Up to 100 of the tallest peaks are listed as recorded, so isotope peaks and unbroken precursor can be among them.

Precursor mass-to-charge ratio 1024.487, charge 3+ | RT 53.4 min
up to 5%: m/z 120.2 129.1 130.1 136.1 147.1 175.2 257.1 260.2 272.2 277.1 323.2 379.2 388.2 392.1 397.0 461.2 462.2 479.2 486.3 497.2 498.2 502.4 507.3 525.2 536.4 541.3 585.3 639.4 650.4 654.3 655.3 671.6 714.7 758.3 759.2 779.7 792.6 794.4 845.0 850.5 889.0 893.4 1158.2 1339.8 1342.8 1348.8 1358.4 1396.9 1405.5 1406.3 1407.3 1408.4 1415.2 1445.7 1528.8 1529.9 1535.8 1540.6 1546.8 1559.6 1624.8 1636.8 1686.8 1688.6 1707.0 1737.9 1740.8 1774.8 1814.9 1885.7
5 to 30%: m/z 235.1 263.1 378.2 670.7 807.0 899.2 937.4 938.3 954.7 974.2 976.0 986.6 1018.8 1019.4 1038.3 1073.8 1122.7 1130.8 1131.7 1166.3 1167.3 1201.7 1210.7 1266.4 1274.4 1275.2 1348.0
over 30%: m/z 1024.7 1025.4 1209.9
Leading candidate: DFDFESANAQFNKEEIDREFHNKLK (confidence 99%)
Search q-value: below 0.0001; Source protein: Protein LSM14 homolog A (Lsm14a, Q8K2F8); Taxon: Mus musculus; Residues whose order the peaks leave open: D1-F2, F11-K13, I16-D17, R18-F20
Matched peaks:
ion	m/z
imm. F	120.2
y1-18	129.1
y1	147.1
a2	235.1
y2	260.2
b2	263.1
b3	378.2
b3+i	379.2
y3	388.2
a4	497.2
y4	502.4
b4-18	507.3
b4	525.2
y8^2	536.4
y5	639.4
y10^2	650.4
b5	654.3
b5+i	655.3
b13^2	758.3
y12^2	779.7
b7-18	794.4
y20^3	807.0
y22^3	899.2
y23^3	937.4
y15^2	974.2
b24^3	976.0
prec-18^3	1018.8
y16^2	1038.3
y17^2	1073.8
y18^2	1130.8
y19^2	1166.3
y20^2	1209.9
y21^2	1274.4
b22^2	1342.8
y22^2	1348.0
y23^2	1405.5

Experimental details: Sample organism: Mus musculus. Experimental condition: strain: TX1072 female embryonic stem cell line or derived clone; material: embryonic stem cell nuclear extract; extract: anti-FLAG immunoprecipitation, on-bead digest. Digest: trypsin. Instrument: Orbitrap Fusion; fragmentation: HCD. Fragment tolerance: 0.5 m/z.